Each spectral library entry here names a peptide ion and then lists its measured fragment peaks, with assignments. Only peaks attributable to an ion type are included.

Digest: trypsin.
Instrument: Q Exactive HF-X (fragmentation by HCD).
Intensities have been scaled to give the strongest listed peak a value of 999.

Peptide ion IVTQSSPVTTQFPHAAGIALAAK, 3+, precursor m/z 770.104
101.07 139 Q immonium
120.08 105 F immonium
129.10 149 y1-H2O
147.11 163 y1
185.17 835 a2
200.14 182 y2-H2O
201.13 104 y2-NH3
213.16 643 b2
216.10 119 int QS
218.15 137 y2
230.12 661 int TQ
289.19 125 y3
314.21 134 b3
317.15 133 int TQS
473.32 87 y5
510.32 94 y11++
698.40 144 y14++
714.46 103 y8
748.92 287 y15++
846.99 999 y17++
890.50 330 y18++
934.02 503 y19++
989.54 108 y20-NH3++
1019.62 596 y11
1048.57 221 y21++
1124.61 98 b11-H2O
1166.68 220 y12
1496.84 102 y15
P(correct): 99%

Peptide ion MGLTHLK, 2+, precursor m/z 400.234
104.05 568 M immonium
110.07 120 H immonium
129.10 999 y1-H2O
130.09 334 y1-NH3
147.11 940 y1
189.07 117 b2
260.20 78 y2
397.26 72 y3
498.31 151 y4
668.42 569 y6
P(correct): 99%

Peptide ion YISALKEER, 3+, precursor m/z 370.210
131.08 169 int SA-CO
136.08 999 Y immonium
157.14 52 int AL-CO
159.08 123 int SA
173.13 24 int IS-CO
175.12 130 y1
183.12 29 int IS-H2O
185.13 26 int AL
201.13 29 int IS
242.19 24 int LK
249.16 333 a2
254.15 46 int ISA-H2O
272.16 47 int ISA
272.64 24 y4-NH3++
277.16 34 b2
278.16 99 y7+++
281.16 56 y4++
304.17 134 y2
337.70 136 y5++
373.22 121 y6++
400.26 104 int SALK
407.73 26 y7-H2O++
415.20 19 y3-H2O
416.74 521 y7++
433.21 184 y3
473.28 126 y8++
500.28 44 int LKEE
561.31 279 y4
674.39 161 y5
745.43 60 y6
832.47 69 y7
P(correct): 99%

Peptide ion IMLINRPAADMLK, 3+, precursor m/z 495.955
104.05 206 M immonium
129.10 432 y1-H2O
130.09 284 y1-NH3
147.12 552 y1
217.14 999 a2
245.14 328 b2
260.20 276 y2
391.24 144 y3
508.27 160 y9++
564.82 277 y10++
621.37 866 y11++
686.88 461 y12++
745.40 86 y7
1095.62 121 b10
1226.65 80 b11
P(correct): 99%

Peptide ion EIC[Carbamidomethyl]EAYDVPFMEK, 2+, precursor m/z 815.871
102.06 87 a1
120.08 127 F immonium
129.10 159 y1-H2O
130.09 83 y1-NH3
133.04 488 C(cam) immonium
136.08 185 Y immonium
147.11 200 y1
197.13 121 int VP
201.09 101 int EA
215.14 560 a2
225.13 75 b2-H2O
243.14 178 b2
245.13 101 int PF
258.15 103 y2-H2O
262.09 138 int C[Carbamidomethyl]E-CO
276.16 85 y2
290.08 495 int C[Carbamidomethyl]E
361.12 390 int C[Carbamidomethyl]EA
385.16 339 b3-H2O
403.17 116 b3
407.20 164 y3
505.22 131 int PFME
514.20 201 b4-H2O
554.27 81 y4
585.24 120 b5-H2O
651.33 999 y5
750.40 241 y6
865.43 275 y7
1028.49 362 y8
1099.53 317 y9
1228.57 132 y10
1388.60 74 y11
P(correct): 99%